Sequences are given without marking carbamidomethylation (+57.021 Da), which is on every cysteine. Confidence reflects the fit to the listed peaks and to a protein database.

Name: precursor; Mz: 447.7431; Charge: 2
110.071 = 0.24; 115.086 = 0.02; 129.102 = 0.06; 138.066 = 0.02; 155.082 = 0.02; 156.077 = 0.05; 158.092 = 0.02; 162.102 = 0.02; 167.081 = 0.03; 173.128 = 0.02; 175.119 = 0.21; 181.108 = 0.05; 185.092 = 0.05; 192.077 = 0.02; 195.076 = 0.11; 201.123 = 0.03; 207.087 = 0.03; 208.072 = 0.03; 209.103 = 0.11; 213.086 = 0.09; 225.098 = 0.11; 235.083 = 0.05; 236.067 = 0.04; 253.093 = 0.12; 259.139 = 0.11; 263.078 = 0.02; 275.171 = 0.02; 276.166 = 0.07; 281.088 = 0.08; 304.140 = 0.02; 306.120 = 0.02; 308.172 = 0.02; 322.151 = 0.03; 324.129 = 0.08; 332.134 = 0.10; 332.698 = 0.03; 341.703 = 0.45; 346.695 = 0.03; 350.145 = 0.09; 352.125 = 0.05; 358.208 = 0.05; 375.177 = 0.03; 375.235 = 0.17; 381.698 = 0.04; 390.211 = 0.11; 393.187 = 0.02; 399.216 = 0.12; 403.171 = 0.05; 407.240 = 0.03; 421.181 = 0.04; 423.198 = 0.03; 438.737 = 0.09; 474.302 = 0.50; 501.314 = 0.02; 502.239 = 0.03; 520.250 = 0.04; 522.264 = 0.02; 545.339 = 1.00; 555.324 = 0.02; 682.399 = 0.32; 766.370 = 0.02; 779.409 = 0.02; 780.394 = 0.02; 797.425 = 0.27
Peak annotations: 175.119 = y1+, 276.166 = y2+, 375.235 = y3+, 474.302 = y4+, 545.339 = y5+, 682.399 = y6+, 341.703 = y6++, 797.425 = y7+, 399.216 = y7++, 213.086 = b2+, 350.145 = b3+, 421.181 = b4+, 520.250 = b5+, 158.092 = y1-NH3+, 259.139 = y2-NH3+, 358.208 = y3-NH3+, 332.698 = y6-H2O++, 779.409 = y7-H2O+, 780.394 = y7-NH3+, 390.211 = y7-H2O++, 195.076 = b2-H2O+, 332.134 = b3-H2O+, 403.171 = b4-H2O+, 502.239 = b5-H2O+, 185.092 = a2+, 322.151 = a3+, 393.187 = a4+, 438.737 = prec-H2O++, 173.128 = internal VT-CO, 181.108 = internal HA-CO, 201.123 = internal VT, 209.103 = internal HA, 225.098 = internal N[+0.9840]H-CO, 253.093 = internal N[+0.9840]H, 308.172 = internal HAV, 324.129 = internal N[+0.9840]HA, 407.240 = internal HAVV, 423.198 = internal N[+0.9840]HAV, 110.071 = immonium H
Shortlist:
1) PN[+0.9840]HAVVTR, 0.99
Mods: deamidation on N2
Molecular formula: C38H63N13O12
Monoisotopic mass: 893.4719 Da
Share of listed intensity explained: 87%
Protein: Serotransferrin (TF, P02787)
Protein positions: 602-609
Species: Homo sapiens
Neutral mass: 893.472 Da

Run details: The analysed material came from Homo sapiens. Sample details: clinical group: histologically normal; time: adult; material: gallbladder; extract: basic reversed-phase peptide fractionation; method: basic reversed-phase fractionation, LTQ Orbitrap Elite; fraction: 15. Fragmentation mode: HCD.